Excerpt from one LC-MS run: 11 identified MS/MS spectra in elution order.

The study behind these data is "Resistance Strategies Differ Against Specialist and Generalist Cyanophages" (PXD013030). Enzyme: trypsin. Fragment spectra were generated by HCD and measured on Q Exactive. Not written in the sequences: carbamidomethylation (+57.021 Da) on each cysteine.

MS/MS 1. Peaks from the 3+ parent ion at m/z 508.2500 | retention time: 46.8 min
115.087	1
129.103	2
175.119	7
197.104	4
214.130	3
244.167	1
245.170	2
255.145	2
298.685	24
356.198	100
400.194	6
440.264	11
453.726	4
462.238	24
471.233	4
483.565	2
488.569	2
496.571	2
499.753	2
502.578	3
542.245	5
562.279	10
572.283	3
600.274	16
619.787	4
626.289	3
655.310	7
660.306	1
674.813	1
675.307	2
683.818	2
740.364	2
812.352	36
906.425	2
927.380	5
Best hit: GRADAEPDDRPAPR
ID confidence: secure
Lower-ranked matches: none
Ions assigned: 175.119 y1 | 197.104 b2-17 | 214.130 b2 | 255.145 y2-17 | 298.685 y5^2+ | 356.198 y6^2+ | 400.194 b4 | 440.264 y4 | 453.726 y8-17^2+ | 462.238 y8^2+ | 471.233 b5 | 502.578 precursor-17^3+ | 542.245 b10^2+ | 562.279 y10^2+ | 572.283 a6 | 600.274 b6 | 619.787 y11^2+ | 626.289 b12^2+ | 655.310 y12^2+ | 674.813 b13^2+ | 812.352 b8 | 927.380 b9

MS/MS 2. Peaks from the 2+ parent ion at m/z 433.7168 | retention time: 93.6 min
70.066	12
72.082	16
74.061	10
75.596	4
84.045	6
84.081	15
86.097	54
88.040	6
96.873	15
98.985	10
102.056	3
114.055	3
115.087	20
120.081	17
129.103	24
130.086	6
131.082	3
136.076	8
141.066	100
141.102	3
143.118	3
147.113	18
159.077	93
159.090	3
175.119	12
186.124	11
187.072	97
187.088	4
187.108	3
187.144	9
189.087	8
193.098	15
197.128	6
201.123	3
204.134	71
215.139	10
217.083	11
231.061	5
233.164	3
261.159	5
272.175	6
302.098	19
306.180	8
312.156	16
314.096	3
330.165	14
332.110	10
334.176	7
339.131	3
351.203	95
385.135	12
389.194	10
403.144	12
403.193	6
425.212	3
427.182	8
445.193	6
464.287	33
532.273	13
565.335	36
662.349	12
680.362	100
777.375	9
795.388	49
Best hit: ADDTIFGK
ID confidence: secure
Lower-ranked matches: none
Ions assigned: 74.061 imm T | 84.081 imm K-17 | 86.097 imm L/I | 88.040 imm D | 120.081 imm F | 129.103 y1-18 | 130.086 y1-17 | 147.113 y1 | 159.077 a2 | 186.124 y2-18 | 187.072 b2 | 187.108 y2-17 | 187.144 internal TI-28 | 189.087 internal DT-28 | 197.128 internal TI-18 | 204.134 y2 | 215.139 internal TI | 217.083 internal DT | 231.061 internal DD | 233.164 internal IF-28 | 261.159 internal IF | 302.098 b3 | 312.156 internal DTI-18 | 314.096 internal DDT-18 | 330.165 internal DTI | 332.110 internal DDT | 334.176 y3-17 | 351.203 y3 | 385.135 b4-18 | 389.194 y7-18^2+ | 403.144 b4 | 445.193 internal DDTI | 464.287 y4 | 565.335 y5 | 662.349 y6-18 | 680.362 y6 | 777.375 y7-18 | 795.388 y7

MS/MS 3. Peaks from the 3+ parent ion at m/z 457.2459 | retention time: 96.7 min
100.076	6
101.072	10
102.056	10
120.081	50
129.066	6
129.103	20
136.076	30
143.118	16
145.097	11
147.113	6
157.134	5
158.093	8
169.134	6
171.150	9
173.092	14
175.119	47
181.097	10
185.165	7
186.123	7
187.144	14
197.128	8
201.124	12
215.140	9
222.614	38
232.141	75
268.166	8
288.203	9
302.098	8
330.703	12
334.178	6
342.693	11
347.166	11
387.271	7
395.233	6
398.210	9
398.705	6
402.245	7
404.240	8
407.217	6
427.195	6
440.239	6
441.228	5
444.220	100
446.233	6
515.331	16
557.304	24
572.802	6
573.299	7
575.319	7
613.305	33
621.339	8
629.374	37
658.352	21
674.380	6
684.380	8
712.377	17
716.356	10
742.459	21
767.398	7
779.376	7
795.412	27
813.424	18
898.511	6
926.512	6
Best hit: GADRVNVTLPDGR
ID confidence: secure
Lower-ranked matches: none
Ions assigned: 101.072 a2 | 129.066 b2 | 158.093 y1-17 | 175.119 y1 | 187.144 internal TL-28 | 197.128 internal TL-18 | 201.124 internal VT | 215.140 internal TL | 222.614 y4^2+ | 232.141 y2 | 347.166 y3 | 398.210 b8-18^2+ | 398.705 b8-17^2+ | 407.217 b8^2+ | 427.195 y4-17 | 444.220 y4 | 557.304 y5 | 613.305 b6 | 621.339 y11^2+ | 658.352 y6 | 684.380 a7 | 712.377 b7 | 795.412 b8-18 | 813.424 b8 | 898.511 a9 | 926.512 b9

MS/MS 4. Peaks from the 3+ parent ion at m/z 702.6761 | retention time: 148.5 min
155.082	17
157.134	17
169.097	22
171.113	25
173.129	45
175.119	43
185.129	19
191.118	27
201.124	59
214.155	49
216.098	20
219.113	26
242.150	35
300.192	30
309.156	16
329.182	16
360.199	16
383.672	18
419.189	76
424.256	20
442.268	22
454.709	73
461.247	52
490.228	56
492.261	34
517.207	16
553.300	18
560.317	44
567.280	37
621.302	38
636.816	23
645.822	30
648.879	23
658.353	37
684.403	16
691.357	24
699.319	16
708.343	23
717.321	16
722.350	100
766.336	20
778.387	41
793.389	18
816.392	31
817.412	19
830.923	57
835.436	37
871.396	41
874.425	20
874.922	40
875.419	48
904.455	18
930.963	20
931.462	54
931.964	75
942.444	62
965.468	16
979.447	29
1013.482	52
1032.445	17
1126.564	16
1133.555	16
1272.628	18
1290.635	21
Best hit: SLVAACDVPAGTEITEAM[+15.9949]VR
ID confidence: secure
Lower-ranked matches: none
Ions assigned: 173.129 a2 | 175.119 y1 | 201.124 b2 | 242.150 internal VAA | 300.192 b3 | 424.256 b5-18 | 442.268 b5 | 492.261 y4 | 621.302 y5 | 636.816 y12-18^2+ | 645.822 y12^2+ | 658.353 y6-64 | 699.319 b7-18 | 717.321 b7 | 722.350 y6 | 816.392 b8 | 835.436 y7 | 1272.628 y12-18 | 1290.635 y12

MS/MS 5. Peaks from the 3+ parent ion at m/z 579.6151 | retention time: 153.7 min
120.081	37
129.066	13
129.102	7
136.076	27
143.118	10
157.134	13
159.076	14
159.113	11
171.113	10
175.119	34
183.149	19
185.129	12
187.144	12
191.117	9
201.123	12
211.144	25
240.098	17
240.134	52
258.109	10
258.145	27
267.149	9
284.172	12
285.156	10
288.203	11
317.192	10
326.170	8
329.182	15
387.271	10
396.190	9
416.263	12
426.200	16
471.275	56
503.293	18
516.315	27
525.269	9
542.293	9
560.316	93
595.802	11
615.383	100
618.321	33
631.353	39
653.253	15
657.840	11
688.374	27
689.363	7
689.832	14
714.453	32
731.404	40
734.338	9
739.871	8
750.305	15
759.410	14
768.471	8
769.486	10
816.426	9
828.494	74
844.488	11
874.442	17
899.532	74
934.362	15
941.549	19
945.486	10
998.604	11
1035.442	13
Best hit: FFQDDPLDGAAGSVAAR
ID confidence: secure
Lower-ranked matches: none
Ions assigned: 120.081 imm F | 175.119 y1 | 240.134 internal SVA-18 | 258.145 internal SVA | 267.149 a2 | 317.192 y3 | 326.170 internal DPL | 329.182 internal SVAA | 416.263 y4 | 503.293 y5 | 525.269 internal PLDGAA | 560.316 y6 | 631.353 y7 | 653.253 b5 | 750.305 b6 | 759.410 y9 | 874.442 y10 | 1035.442 b9

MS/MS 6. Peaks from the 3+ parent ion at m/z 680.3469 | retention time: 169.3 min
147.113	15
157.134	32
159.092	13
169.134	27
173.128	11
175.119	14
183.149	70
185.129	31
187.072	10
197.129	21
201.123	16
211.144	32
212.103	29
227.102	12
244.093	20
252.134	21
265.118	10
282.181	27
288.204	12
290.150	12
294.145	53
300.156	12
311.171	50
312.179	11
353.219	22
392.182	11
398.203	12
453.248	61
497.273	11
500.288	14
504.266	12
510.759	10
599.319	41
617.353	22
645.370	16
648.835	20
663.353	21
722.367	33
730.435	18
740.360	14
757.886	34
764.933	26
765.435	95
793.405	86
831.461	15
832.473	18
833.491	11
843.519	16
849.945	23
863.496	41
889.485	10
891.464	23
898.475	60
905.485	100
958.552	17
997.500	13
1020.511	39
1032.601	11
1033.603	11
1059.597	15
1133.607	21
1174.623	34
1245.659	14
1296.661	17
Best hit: GGEPIAAFYLDPYSRPASK
ID confidence: secure
Lower-ranked matches: none
Ions assigned: 147.113 y1 | 244.093 b3 | 282.181 internal PIA | 290.150 internal AAF | 353.219 internal PIAA | 392.182 internal YLD | 453.248 y8^2+ | 500.288 internal PIAAF | 510.759 y9^2+ | 599.319 y16^3+ | 645.370 y6 | 648.835 y11^2+ | 663.353 internal PIAAFY | 722.367 y12^2+ | 757.886 y13^2+ | 793.405 y14^2+ | 849.945 y15^2+ | 898.475 y16^2+ | 905.485 y8 | 1020.511 y9 | 1133.607 y10 | 1296.661 y11

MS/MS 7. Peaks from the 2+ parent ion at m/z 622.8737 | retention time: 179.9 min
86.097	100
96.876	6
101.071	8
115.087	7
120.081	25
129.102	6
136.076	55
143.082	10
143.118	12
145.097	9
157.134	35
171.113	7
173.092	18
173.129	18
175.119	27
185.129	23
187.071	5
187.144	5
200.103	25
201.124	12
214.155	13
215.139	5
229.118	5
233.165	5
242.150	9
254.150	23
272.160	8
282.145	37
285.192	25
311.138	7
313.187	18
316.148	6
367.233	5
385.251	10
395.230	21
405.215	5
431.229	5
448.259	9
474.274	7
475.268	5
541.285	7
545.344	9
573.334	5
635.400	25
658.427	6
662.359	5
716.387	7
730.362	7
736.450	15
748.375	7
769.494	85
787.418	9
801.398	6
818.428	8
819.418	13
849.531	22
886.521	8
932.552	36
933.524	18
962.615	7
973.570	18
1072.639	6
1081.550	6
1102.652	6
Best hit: AAGLYPSLLLAR
ID confidence: probable
Lower-ranked matches: none
Ions assigned: 86.097 imm L/I | 115.087 a2 | 136.076 imm Y | 143.082 b2 | 175.119 y1 | 200.103 b3 | 242.150 internal AGL | 285.192 a4 | 313.187 b4 | 385.251 y7^2+ | 405.215 internal AGLY | 431.229 internal GLYP | 769.494 y7 | 932.552 y8
Apparently also in the isolation window: TAVSDLILVASR (2+), giving 173.092 b2 | 272.160 b3 | 545.344 y5 | 658.427 y6 | 973.570 y9 | 1072.639 y10

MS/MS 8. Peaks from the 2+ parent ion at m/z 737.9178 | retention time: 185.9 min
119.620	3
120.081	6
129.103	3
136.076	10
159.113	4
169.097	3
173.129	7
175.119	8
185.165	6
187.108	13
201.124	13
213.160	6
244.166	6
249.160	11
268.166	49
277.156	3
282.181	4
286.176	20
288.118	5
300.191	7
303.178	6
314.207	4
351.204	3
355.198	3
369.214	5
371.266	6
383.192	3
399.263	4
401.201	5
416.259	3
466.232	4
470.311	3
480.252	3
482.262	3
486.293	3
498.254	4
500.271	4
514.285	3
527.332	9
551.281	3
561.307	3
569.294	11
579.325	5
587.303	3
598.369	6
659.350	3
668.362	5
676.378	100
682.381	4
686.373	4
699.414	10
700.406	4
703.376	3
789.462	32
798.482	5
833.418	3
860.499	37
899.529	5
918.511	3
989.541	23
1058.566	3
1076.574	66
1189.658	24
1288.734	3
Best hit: VSVLSEALPYIQR
ID confidence: secure
Lower-ranked matches: none
Ions assigned: 136.076 imm Y | 159.113 a2 | 169.097 b2-18 | 173.129 internal LS-28 | 175.119 y1 | 185.165 internal VL-28 | 187.108 b2 | 201.124 internal LS | 213.160 internal VL | 249.160 internal YI-28 | 268.166 b3-18 | 277.156 internal YI | 282.181 internal ALP | 286.176 b3 | 288.118 internal SEA | 300.191 internal SVL | 303.178 y2 | 371.266 a4 | 399.263 b4 | 401.201 internal LSEA | 416.259 y3 | 486.293 b5 | 579.325 y4 | 659.350 y5-17 | 668.362 b7-18 | 676.378 y5 | 686.373 b7 | 789.462 y6 | 860.499 y7 | 989.541 y8 | 1058.566 y9-18 | 1076.574 y9 | 1189.658 y10 | 1288.734 y11

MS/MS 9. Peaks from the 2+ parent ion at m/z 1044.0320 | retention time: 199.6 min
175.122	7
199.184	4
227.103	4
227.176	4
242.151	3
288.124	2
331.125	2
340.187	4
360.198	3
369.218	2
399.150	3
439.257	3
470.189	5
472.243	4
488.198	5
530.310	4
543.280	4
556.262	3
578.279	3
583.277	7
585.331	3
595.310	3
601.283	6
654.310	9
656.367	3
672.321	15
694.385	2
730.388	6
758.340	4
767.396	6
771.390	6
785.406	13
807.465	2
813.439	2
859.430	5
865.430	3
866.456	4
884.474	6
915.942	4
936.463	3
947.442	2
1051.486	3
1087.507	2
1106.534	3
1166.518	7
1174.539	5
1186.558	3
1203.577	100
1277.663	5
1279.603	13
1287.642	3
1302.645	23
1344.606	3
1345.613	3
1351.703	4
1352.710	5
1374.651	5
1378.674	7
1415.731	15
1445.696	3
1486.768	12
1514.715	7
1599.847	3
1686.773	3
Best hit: EATDALALVPFNDAEGLANR
ID confidence: probable
Lower-ranked matches: none
Ions assigned: 175.122 y1 | 242.151 internal GLA | 360.198 y3 | 399.150 b4-18 | 470.189 b5-18 | 488.198 b5 | 530.310 y5 | 583.277 b6-18 | 601.283 b6 | 654.310 b7-18 | 672.321 b7 | 730.388 y7 | 767.396 b8-18 | 785.406 b8 | 866.456 b9-18 | 884.474 b9 | 1106.534 y10 | 1186.558 y11-17 | 1203.577 y11 | 1302.645 y12 | 1415.731 y13 | 1486.768 y14 | 1599.847 y15

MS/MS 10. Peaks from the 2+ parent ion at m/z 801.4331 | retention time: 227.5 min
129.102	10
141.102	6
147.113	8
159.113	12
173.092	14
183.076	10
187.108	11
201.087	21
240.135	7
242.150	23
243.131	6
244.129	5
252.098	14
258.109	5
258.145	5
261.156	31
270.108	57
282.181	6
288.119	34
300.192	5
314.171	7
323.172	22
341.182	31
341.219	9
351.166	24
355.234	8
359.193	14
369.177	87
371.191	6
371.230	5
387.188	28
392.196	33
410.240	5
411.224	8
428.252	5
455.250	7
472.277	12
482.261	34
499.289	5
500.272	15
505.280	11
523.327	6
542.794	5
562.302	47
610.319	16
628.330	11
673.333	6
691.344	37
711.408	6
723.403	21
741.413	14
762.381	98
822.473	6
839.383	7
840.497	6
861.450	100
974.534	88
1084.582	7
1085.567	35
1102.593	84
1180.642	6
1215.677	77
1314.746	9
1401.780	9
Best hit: EASVLQLVAEGLMNK
ID confidence: secure
Lower-ranked matches: none
Ions assigned: 129.102 y1-18 | 147.113 y1 | 159.113 internal SV-28 | 173.092 a2 | 183.076 b2-18 | 187.108 internal SV | 201.087 b2 | 240.135 internal ASV-18 | 242.150 internal LQ | 244.129 y2-17 | 258.109 internal AEG | 258.145 internal ASV | 261.156 y2 | 270.108 b3-18 | 282.181 internal SVL-18 | 288.119 b3 | 300.192 internal SVL | 341.219 internal VLQ | 355.234 internal LQL | 359.193 a4 | 369.177 b4-18 | 371.191 internal AEGL | 371.230 internal ASVL | 387.188 b4 | 392.196 y3 | 428.252 internal SVLQ | 472.277 a5 | 482.261 b5-18 | 500.272 b5 | 505.280 y4 | 542.794 y10-18^2+ | 562.302 y5 | 610.319 b6-18 | 628.330 b6 | 673.333 y6-18 | 691.344 y6 | 723.403 b7-18 | 741.413 b7 | 762.381 y7 | 822.473 b8-18 | 861.450 y8 | 974.534 y9 | 1084.582 y10-18 | 1085.567 y10-17 | 1102.593 y10 | 1215.677 y11 | 1314.746 y12 | 1401.780 y13

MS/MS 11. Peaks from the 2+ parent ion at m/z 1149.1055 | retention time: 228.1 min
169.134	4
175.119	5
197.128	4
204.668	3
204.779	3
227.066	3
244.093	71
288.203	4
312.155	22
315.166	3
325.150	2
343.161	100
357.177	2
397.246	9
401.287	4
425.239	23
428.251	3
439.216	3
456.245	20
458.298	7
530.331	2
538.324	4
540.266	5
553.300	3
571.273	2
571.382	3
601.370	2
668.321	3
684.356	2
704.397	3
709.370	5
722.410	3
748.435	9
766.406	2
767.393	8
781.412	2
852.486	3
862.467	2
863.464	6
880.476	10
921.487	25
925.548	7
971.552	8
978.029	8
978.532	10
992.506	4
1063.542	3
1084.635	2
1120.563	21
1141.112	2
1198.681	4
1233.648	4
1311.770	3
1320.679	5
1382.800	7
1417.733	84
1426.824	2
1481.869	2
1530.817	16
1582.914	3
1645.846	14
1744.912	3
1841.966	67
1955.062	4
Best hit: DQVLPVDLPSLGAEDFAELLR
ID confidence: secure
Lower-ranked matches: none
Ions assigned: 169.134 internal PV-28 | 175.119 y1 | 197.128 internal PV | 227.066 b2-17 | 244.093 b2 | 288.203 y2 | 312.155 internal PVD | 315.166 a3 | 325.150 b3-18 | 343.161 b3 | 401.287 y3 | 425.239 internal LPVD | 428.251 a4 | 439.216 b4-17 | 456.245 b4 | 530.331 y4 | 553.300 b5 | 601.370 y5 | 709.370 y13^2+ | 748.435 y6 | 767.393 b7 | 852.486 a8 | 862.467 b8-18 | 863.464 y7 | 880.476 b8 | 921.487 y17^2+ | 978.029 y18^2+ | 978.532 y18^2+ isotope | 992.506 y8 | 1063.542 y9 | 1120.563 y10 | 1233.648 y11 | 1320.679 y12 | 1417.733 y13 | 1530.817 y14 | 1645.846 y15 | 1744.912 y16 | 1841.966 y17 | 1955.062 y18